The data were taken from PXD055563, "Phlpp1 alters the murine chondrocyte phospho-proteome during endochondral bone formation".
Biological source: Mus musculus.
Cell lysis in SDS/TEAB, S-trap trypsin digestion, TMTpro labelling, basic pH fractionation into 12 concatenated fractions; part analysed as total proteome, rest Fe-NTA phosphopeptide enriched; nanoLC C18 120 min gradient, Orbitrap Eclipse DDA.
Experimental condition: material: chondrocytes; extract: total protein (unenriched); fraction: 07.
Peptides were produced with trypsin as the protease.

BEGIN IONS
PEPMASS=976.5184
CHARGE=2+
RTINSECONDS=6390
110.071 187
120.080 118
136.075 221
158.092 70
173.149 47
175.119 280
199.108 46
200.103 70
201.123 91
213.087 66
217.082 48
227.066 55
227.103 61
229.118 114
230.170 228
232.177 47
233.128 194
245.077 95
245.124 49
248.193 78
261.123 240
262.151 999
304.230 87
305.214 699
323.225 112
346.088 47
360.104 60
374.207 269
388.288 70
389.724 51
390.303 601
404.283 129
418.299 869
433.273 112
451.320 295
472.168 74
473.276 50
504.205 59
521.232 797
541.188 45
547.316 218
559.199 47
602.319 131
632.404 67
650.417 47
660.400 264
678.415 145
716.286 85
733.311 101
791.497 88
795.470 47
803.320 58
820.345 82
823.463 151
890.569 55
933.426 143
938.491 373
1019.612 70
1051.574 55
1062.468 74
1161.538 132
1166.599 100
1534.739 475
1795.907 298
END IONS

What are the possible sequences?
[+304.2071]-LPYLVELSPDGSDSR
Estimated probability: 0.99
Other possibilities: none

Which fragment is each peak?
136.075 [Y immonium]; 158.092 [y1-NH3]; 175.119 [y1]; 201.123 [internal LS]; 213.087 [internal PD]; 229.118 [internal VE]; 233.128 [internal PY-CO]; 245.124 [y2-NH3]; 261.123 [internal PY]; 262.151 [y2]; 305.214 [tag ion]; 374.207 [internal PYL]; 390.303 [a1]; 418.299 [b1]; 472.168 [internal PDGSD]; 473.276 [internal PYLV]; 504.205 [y5-NH3]; 521.232 [y5]; 559.199 [internal PDGSDS]; 602.319 [internal PYLVE]; 650.417 [a3]; 660.400 [b3-H2O]; 678.415 [b3]; 716.286 [y7-NH3]; 733.311 [y7]; 791.497 [b4]; 803.320 [y8-NH3]; 820.345 [y8]; 890.569 [b5]; 933.426 [y9]; 1019.612 [b6]; 1062.468 [y10]; 1161.538 [y11]; 1534.739 [y14]

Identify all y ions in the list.
y1, y2, y5, y7, y8, y9, y10, y11 and y14.

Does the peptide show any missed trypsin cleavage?
None.

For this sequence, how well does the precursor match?
The m/z calculates to 976.5184, so the error is 0.0 ppm.

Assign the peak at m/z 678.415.
The signal at m/z 678.415 is annotated b3: the first 3 residues (LPY), charge 1+.